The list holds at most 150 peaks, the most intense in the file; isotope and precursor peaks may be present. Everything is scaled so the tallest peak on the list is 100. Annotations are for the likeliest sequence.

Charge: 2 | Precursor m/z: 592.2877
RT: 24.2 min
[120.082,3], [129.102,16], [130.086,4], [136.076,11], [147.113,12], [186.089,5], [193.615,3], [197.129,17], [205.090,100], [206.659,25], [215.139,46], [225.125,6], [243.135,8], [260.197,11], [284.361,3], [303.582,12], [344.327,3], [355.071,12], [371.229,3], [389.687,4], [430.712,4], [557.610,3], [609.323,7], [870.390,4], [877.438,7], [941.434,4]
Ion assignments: 147.113 y1; 260.197 y2; 609.323 y5; 870.390 y7; 941.434 y8; 243.135 b2; 129.102 y1-H2O; 130.086 y1-NH3; 371.229 y3-H2O; 877.438 y8-CH4SO; 225.125 b2-H2O; 215.139 a2; 136.076 Imm-Y
Best hit: ELANM(ox)GYELK
Reliability: 99%
Close rivals: none in contention
Calculated mass: 1182.5591 Da
Error: +1.5 ppm
Matched intensity: 42%
Bonds covered: 5 of 9
From protein: Solute-binding protein family 5 domain-containing protein (PF0190, Q8U499)
Location: 522-531
Residues the ladder does not order: E1-L2, N4-M5, G6-E8

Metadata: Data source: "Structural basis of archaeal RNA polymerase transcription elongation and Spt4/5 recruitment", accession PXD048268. The biological material was derived from Pyrococcus furiosus. Conditions of this sample: strain: HisOnly; material: His-tag affinity eluate from cell lysate; genotype: plasmid expressing 6xHis-tag only; treatment: pulldown bait: His-tag only (control); time: 12 hours growth; medium: half-strength SME with yeast extract, peptone, pyruvate; setting: 95 °C, anaerobic. The protease used was trypsin. Note that the instrument was Q Exactive HF.